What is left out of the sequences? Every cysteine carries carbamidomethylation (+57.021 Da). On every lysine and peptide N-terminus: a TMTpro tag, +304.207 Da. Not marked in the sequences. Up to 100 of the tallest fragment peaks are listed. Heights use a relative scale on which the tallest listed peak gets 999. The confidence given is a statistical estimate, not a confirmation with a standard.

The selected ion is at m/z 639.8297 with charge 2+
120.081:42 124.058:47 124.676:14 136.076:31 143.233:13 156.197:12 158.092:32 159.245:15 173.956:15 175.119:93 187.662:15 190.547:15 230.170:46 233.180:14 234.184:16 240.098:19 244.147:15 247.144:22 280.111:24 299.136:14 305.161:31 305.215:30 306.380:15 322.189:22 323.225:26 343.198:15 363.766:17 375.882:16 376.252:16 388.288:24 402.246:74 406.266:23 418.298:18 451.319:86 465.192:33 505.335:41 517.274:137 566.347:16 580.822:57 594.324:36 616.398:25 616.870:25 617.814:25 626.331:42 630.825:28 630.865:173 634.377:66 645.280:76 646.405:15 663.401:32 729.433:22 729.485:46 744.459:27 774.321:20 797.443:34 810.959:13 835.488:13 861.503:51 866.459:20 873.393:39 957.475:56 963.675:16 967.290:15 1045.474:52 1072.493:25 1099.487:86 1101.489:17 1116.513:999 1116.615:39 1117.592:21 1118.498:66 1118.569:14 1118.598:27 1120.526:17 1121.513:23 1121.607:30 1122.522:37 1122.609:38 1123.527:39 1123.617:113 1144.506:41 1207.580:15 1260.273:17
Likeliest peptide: TVEYCFR
Posterior probability: 98%
Other contenders: none
Mass error: +3.9 ppm | Bond coverage: 6 of 6 | Protein: Zinc finger with KRAB and SCAN domains 16 (Zkscan16, A2ALW2) | Residues: 266-272 | Residues whose order the peaks leave open: none
Fragment matches:
175.119	y1 +R
322.189	y2 +F
645.280	y4 +YC
774.321	y5 +E
873.393	y6 +V
406.266	b1 +T
505.335	b2 +V
634.377	b3 +E
797.443	b4 +Y
957.475	b5 +C
158.092	y1-NH3
305.161	y2-NH3
465.192	y3-NH3
630.825	precursor-H2O^2
120.081	immonium F
136.076	immonium Y
305.215	whole tag

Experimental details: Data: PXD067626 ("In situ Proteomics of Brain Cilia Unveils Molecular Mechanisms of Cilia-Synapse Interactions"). The analysed material came from Mus musculus. The sample: extract: streptavidin-enriched biotinylated proteins; fraction: fraction 5. Digestion: trypsin. Fragmentation by HCD.